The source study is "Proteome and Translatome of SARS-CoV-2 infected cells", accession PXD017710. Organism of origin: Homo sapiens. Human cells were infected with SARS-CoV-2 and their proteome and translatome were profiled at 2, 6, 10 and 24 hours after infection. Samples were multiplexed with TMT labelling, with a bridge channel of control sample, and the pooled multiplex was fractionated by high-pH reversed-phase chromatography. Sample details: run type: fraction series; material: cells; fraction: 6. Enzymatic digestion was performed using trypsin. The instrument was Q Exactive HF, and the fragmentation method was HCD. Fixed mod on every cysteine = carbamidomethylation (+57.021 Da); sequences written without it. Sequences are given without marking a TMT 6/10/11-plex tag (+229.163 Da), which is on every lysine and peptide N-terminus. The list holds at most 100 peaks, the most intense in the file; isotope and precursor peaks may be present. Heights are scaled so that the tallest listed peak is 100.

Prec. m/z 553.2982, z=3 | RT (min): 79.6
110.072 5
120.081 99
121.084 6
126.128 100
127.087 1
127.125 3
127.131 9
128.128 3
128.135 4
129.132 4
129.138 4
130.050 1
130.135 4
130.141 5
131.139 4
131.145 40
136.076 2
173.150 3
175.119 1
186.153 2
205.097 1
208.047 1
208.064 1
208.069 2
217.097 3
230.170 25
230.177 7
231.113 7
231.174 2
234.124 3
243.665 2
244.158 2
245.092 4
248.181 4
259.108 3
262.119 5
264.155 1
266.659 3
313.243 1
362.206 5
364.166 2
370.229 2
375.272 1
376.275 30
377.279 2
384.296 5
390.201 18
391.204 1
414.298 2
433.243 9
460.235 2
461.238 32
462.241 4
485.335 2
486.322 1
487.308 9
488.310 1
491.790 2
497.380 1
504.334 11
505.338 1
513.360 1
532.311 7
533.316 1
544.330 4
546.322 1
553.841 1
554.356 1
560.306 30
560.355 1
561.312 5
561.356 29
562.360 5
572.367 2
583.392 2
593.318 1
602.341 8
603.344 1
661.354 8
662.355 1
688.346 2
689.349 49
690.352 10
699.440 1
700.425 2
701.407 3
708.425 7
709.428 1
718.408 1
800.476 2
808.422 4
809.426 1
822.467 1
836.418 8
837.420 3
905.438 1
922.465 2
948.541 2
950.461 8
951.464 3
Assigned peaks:
* 376.275 = y1 +K
* 504.334 = y2 +Q
* 561.356 = y3 +G
* 708.425 = y4 +F
* 822.467 = y5 +N
* 390.201 = b1 +C
* 461.238 = b2 +A
* 560.306 = b3 +V
* 689.349 = b4 +E
* 836.418 = b5 +F
* 950.461 = b6 +N
* 486.322 = y2-H2O
* 487.308 = y2-NH3
* 244.158 = y2-NH3++
* 544.330 = y3-NH3
* 362.206 = a1
* 433.243 = a2
* 532.311 = a3
* 661.354 = a4
* 808.422 = a5
* 922.465 = a6
* 205.097 = internal-FG
* 234.124 = internal-FN-CO
* 262.119 = internal-FN
* 120.081 = immonium F
* 230.170 = intact tag
* 126.128 = reporter
* 127.125 = reporter
* 127.131 = reporter
* 128.128 = reporter
* 128.135 = reporter
* 129.132 = reporter
* 129.138 = reporter
* 130.135 = reporter
* 130.141 = reporter
* 131.139 = reporter
* 131.145 = reporter
* 121.084 = immonium F iso1
* 231.174 = intact tag iso1
* 377.279 = y1 iso1
* 391.204 = b1 iso1
* 462.241 = b2 iso1
* 488.310 = y2-NH3 iso1
* 505.338 = y2 iso1
* 533.316 = a3 iso1
* 561.312 = b3 iso1
* 562.360 = y3 iso1
* 662.355 = a4 iso1
* 690.352 = b4 iso1
* 709.428 = y4 iso1
* 809.426 = a5 iso1
* 837.420 = b5 iso1
* 951.464 = b6 iso1
Assignment: CAVEFNFGQK (secure, 99%)
Modifications: only the fixed ones
Elemental formula: C69[13C]8H118N16[15N]2O20S
Monoisotopic mass: 1656.8700 Da
Precursor error: +1.7 ppm
Matched intensity: 86%
Bonds covered: 9 of 9
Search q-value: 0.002
Source protein: Heterogeneous nuclear ribonucleoprotein U (HNRNPU, Q00839)
Location: 453-462
Taxon: Homo sapiens
Observed mass: 1656.873 Da
Cleavage: one end was not made by the enzyme
Stretches of unproven order: none